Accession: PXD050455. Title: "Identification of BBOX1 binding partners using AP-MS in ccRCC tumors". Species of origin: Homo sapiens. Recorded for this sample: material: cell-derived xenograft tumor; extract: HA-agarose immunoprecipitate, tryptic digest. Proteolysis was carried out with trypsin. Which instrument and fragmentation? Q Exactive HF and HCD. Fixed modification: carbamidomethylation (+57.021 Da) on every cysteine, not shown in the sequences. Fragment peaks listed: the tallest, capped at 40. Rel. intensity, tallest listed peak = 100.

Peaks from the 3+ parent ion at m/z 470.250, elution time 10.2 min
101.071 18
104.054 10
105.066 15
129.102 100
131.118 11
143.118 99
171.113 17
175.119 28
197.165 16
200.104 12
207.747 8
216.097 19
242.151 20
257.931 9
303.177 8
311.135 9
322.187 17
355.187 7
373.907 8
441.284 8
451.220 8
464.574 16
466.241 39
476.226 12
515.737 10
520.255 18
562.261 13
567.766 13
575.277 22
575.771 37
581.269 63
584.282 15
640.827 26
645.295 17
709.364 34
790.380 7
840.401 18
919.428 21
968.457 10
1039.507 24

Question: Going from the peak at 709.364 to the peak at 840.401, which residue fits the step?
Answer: A gap of 131.037 fits methionine (M), residue mass 131.040.

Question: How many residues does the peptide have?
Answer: Length: 11 residues.

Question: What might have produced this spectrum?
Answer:
1) KLQAQMKDYQR (high, 99%)

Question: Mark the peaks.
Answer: 101.071 (Q immonium), 104.054 (M immonium), 175.119 (y1+), 200.104 (int. QA), 242.151 (int. LQ), 303.177 (y2+), 355.187 (y5++), 441.284 (b4+), 464.574 (precursor-NH3+++), 466.241 (y3+), 476.226 (y7-NH3++), 520.255 (y8++), 575.277 (y9-H2O++), 575.771 (y9-NH3++), 581.269 (y4+), 584.282 (y9++), 640.827 (y10++), 709.364 (y5+), 840.401 (y6+), 968.457 (y7+), 1039.507 (y8+)

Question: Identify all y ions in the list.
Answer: y1, y2, y3, y4, y5, y6, y7, y8, y9 and y10.

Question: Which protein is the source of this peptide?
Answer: Myosin-10 (MYH10, P35580), residues 1649 to 1659.